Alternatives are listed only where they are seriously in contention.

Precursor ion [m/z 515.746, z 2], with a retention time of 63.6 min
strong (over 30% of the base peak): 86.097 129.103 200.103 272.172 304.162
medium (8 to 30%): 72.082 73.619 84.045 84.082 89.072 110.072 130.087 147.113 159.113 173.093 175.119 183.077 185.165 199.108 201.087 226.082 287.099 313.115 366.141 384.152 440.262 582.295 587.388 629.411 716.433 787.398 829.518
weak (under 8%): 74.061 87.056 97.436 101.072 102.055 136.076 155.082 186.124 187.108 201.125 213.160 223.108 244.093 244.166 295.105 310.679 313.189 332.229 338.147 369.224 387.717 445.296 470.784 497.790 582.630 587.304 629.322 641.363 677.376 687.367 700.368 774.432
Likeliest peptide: ENSAIPDER (0.98)
PTMs: none | Share of listed intensity explained: 25% | Cleavages seen: 5 of 8 | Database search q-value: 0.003
Peaks accounted for: 84.05 = Imm-E-H2O; 86.10 = Imm-L/I; 87.06 = Imm-N; 102.06 = a1; 175.12 = y1; 226.08 = b2-H2O; 244.09 = b2; 304.16 = y2; 313.12 = b3-H2O; 384.15 = b4-H2O; 629.32 = y5; 700.37 = y6; 787.40 = y7
Looks chimeric with: AQLEAALGKK (2+), giving 147.11 = y1; 200.10 = b2; 313.19 = b3; 332.23 = y3; 587.39 = y6; 716.43 = y7; 829.52 = y8

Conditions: organism=Mus musculus. For digestion, trypsin was used. The peptide ions were fragmented by HCD; the mass spectrometer was Q Exactive Plus.